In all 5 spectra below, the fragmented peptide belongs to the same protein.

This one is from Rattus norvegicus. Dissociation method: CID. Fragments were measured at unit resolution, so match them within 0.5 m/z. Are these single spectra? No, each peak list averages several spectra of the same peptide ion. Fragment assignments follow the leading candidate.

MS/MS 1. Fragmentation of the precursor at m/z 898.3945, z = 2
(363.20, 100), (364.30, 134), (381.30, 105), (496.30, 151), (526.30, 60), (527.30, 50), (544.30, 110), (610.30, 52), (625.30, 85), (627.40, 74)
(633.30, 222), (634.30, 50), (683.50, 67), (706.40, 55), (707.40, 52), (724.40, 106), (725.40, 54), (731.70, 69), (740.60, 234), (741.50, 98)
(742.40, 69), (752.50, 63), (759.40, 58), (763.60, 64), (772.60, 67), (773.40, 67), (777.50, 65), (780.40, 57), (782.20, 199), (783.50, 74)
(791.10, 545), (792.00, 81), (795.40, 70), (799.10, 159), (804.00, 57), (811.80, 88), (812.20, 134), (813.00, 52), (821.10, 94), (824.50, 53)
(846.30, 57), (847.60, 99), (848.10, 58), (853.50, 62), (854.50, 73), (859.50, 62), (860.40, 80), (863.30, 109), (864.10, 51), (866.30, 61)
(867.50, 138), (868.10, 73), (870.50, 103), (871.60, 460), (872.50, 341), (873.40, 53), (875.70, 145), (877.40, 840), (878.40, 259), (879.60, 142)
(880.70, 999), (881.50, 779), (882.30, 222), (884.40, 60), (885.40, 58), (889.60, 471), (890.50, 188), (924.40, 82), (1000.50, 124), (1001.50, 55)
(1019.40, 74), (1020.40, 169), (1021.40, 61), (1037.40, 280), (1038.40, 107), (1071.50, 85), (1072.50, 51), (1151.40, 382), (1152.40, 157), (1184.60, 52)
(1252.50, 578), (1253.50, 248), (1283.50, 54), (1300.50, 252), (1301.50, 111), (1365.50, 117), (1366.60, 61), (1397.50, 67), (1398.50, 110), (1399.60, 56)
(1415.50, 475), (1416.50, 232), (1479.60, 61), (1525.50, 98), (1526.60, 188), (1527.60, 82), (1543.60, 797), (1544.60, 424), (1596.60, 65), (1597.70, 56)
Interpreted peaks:
363.20  y3-H2O
381.30  y3
496.30  y4
526.30  b5-H2O
544.30  b5
633.30  y5
634.30  y5 isotope
759.40  b7
780.40  y6
791.10  y13++
860.40  y7-NH3
877.40  y7
878.40  y7 isotope
889.60  precursor-H2O++
1019.40  y8-H2O
1020.40  y8-NH3
1021.40  y8-NH3 isotope
1037.40  y8
1038.40  y8 isotope
1151.40  y9
1152.40  y9 isotope
1252.50  y10
1253.50  y10 isotope
1283.50  b11-NH3
1300.50  b11
1301.50  b11 isotope
1365.50  y11
1366.60  y11 isotope
1397.50  b12-H2O
1398.50  b12-NH3
1399.60  b12-NH3 isotope
1415.50  b12
1416.50  b12 isotope
1479.60  y12
1526.60  b13-NH3
1527.60  b13-NH3 isotope
1543.60  b13
1544.60  b13 isotope
First choice: SQTNLTNC[Carbamidomethyl]PFHDQPH
Match probability: 99%

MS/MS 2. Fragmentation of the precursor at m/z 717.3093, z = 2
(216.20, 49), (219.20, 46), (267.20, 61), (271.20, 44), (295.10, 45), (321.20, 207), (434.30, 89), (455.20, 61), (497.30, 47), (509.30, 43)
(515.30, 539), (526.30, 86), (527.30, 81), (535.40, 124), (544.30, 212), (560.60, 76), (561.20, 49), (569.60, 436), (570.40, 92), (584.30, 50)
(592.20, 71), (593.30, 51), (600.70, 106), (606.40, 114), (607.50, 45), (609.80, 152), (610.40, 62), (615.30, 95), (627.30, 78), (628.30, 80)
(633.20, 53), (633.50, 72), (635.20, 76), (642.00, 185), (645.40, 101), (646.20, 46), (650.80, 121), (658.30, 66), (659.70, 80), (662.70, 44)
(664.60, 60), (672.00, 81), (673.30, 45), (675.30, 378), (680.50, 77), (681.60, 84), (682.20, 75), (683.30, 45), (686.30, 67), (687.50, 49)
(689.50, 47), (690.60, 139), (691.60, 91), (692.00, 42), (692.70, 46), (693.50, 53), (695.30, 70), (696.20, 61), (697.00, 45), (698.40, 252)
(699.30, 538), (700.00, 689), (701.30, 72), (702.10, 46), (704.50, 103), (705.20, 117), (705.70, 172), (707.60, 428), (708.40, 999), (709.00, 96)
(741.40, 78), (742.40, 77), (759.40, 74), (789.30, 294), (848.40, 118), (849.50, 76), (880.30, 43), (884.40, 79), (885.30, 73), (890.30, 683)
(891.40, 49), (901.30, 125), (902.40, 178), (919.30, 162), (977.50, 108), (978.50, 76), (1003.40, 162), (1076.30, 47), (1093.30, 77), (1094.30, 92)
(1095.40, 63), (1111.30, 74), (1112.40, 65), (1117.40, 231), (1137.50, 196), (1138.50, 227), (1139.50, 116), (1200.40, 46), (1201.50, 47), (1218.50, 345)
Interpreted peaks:
216.20  b2
271.20  y2
515.30  y4
526.30  b5-H2O
544.30  b5
609.80  y10++
627.30  b6-H2O
628.30  b6-NH3
645.40  b6
650.80  b11++
675.30  y5
708.40  precursor-H2O++
741.40  b7-H2O
759.40  b7
789.30  y6
890.30  y7
901.30  b8-H2O
902.40  b8-NH3
919.30  b8
1003.40  y8
1117.40  y9
1200.40  y10-H2O
1201.50  y10-NH3
1218.50  y10
First choice: SQTNLTNC[Carbamidomethyl]PFHD
Match probability: 99%

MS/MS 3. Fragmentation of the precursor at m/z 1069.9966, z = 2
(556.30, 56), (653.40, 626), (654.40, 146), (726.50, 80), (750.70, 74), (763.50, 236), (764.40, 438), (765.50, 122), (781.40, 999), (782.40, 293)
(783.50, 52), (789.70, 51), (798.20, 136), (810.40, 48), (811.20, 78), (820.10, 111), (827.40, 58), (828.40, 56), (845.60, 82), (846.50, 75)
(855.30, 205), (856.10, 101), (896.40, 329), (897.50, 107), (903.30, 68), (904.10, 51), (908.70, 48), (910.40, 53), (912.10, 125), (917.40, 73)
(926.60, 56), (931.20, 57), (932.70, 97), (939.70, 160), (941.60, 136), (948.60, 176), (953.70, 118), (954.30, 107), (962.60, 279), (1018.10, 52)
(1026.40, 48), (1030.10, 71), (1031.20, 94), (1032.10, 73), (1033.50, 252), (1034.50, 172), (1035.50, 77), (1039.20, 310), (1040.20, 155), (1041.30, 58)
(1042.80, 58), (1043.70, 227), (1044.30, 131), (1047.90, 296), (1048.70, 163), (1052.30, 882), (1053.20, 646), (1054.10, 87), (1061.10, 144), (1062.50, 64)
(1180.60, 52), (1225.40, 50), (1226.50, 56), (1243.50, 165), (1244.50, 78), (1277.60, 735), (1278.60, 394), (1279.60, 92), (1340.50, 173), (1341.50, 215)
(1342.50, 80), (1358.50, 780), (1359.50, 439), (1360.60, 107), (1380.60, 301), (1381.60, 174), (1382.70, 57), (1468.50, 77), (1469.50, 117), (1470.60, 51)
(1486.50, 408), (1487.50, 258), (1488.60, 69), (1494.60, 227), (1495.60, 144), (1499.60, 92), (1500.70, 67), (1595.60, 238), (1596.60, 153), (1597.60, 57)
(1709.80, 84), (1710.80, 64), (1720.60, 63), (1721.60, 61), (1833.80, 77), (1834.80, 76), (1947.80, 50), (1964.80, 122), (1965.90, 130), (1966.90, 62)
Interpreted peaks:
556.30  y4
653.40  y5
654.40  y5 isotope
764.40  y6-NH3
765.50  y6-NH3 isotope
781.40  y6
782.40  y6 isotope
896.40  y7
897.50  y7 isotope
912.10  y15++
917.40  b16++
962.60  y16++
1026.40  y17++
1033.50  y8
1034.50  y8 isotope
1061.10  precursor-H2O++
1180.60  y9
1226.50  b11-NH3
1243.50  b11
1244.50  b11 isotope
1277.60  y10
1278.60  y10 isotope
1340.50  b12-H2O
1341.50  b12-NH3
1342.50  b12-NH3 isotope
1358.50  b12
1359.50  b12 isotope
1380.60  y11
1381.60  y11 isotope
1468.50  b13-H2O
1469.50  b13-NH3
1470.60  b13-NH3 isotope
1486.50  b13
1487.50  b13 isotope
1494.60  y12
1495.60  y12 isotope
1595.60  y13
1596.60  y13 isotope
1720.60  b15
1721.60  b15 isotope
1833.80  b16
1834.80  b16 isotope
1947.80  b17-NH3
1964.80  b17
1965.90  b17 isotope
First choice: SQTNLTNCPFHDQPHLMR
Match probability: 99%

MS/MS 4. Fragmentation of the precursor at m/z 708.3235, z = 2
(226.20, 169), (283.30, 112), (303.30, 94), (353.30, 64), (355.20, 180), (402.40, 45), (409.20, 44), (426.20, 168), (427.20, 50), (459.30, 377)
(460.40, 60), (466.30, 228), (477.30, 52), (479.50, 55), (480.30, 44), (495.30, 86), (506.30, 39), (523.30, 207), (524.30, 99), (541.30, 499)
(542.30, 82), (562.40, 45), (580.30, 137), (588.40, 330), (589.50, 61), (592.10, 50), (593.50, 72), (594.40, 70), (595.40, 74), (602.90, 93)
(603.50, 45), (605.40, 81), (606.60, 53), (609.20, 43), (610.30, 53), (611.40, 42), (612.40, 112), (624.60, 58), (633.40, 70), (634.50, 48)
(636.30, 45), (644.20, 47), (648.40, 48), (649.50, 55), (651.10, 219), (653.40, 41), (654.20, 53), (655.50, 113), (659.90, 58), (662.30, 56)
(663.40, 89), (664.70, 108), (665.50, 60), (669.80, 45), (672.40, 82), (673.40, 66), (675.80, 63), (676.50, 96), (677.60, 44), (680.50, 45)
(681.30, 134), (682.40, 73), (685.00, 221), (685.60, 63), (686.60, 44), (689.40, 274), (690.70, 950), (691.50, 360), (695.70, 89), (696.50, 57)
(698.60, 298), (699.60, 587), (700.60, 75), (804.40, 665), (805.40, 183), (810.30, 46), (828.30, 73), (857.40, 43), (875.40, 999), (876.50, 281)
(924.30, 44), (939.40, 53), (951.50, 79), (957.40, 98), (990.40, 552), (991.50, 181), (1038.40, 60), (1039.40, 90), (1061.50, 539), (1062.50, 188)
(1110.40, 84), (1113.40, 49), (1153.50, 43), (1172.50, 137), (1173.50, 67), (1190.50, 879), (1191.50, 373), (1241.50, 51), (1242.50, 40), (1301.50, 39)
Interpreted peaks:
226.20  b2
303.30  y2
355.20  b3
402.40  y3
409.20  b4-NH3
426.20  b4
427.20  b4 isotope
459.30  y4
460.40  y4 isotope
523.30  b5-H2O
541.30  b5
542.30  b5 isotope
588.40  y5
589.50  y5 isotope
612.40  b6
659.90  y12++
681.30  b7-H2O
699.60  precursor-H2O++
804.40  y7
805.40  y7 isotope
810.30  b8-H2O
828.30  b8
857.40  y8-H2O
875.40  y8
876.50  y8 isotope
939.40  b9-H2O
957.40  b9
990.40  y9
991.50  y9 isotope
1061.50  y10
1062.50  y10 isotope
1113.40  b11
1172.50  y11-H2O
1190.50  y11
1191.50  y11 isotope
1241.50  b12
1242.50  b12 isotope
1301.50  y12-NH3
First choice: PQEADASEEGVQR
Match probability: 99%

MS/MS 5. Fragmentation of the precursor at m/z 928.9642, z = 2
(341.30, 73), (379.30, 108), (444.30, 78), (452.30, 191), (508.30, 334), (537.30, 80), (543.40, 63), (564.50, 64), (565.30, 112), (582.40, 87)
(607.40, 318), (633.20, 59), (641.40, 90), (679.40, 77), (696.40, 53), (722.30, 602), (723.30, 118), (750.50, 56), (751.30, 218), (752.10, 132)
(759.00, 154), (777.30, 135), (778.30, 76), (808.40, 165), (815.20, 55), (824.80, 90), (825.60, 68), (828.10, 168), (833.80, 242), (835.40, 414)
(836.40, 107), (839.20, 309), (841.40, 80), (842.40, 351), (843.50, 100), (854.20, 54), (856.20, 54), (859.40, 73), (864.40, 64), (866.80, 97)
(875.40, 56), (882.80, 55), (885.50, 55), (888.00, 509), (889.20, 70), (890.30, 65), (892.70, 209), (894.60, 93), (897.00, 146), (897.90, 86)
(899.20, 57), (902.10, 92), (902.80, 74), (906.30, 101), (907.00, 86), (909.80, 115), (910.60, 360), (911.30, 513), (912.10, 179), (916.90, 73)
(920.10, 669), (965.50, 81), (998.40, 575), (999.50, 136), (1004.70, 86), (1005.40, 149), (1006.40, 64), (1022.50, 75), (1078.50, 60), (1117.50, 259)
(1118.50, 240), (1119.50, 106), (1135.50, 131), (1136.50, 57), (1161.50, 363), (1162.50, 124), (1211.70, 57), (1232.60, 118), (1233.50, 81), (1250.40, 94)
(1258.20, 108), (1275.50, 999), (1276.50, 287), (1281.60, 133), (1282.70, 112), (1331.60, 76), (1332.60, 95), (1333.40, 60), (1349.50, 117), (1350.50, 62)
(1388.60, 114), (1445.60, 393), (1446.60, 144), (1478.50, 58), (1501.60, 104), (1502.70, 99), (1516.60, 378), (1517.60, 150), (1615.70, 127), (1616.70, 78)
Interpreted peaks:
341.30  b3
379.30  y3
452.30  b5-NH3
508.30  y4
565.30  b6-NH3
582.40  b6
607.40  y5
679.40  b7-NH3
696.40  b7
722.30  y6
723.30  y6 isotope
759.00  y13++
808.40  y14++
835.40  y7
836.40  y7 isotope
841.40  b8-H2O
842.40  b8-NH3
843.50  b8-NH3 isotope
859.40  b8
920.10  precursor-H2O++
998.40  y8
999.50  y8 isotope
1005.40  b9-NH3
1006.40  b9-NH3 isotope
1022.50  b9
1117.50  b10-H2O
1135.50  b10
1136.50  b10 isotope
1161.50  y9
1162.50  y9 isotope
1232.60  b11-H2O
1233.50  b11-H2O isotope
1275.50  y10
1276.50  y10 isotope
1331.60  b12-H2O
1332.60  b12-NH3
1333.40  b12-NH3 isotope
1388.60  y11
1445.60  y12
1446.60  y12 isotope
1516.60  y13
1517.60  y13 isotope
1615.70  y14
1616.70  y14 isotope
First choice: QLVAGINYYLDVEM[Oxidation]GR
Match probability: 99%

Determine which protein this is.
Cystatin-C (Cst3, P14841).

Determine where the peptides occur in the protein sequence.
PQEADASEEGVQR (33-45), QLVAGINYYLDVEMGR (75-90), SQTNLTNCPFHD (96-107), SQTNLTNCPFHDQPH (96-110), SQTNLTNCPFHDQPHLMR (96-113).

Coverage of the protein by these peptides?
47 of its 140 residues (34%).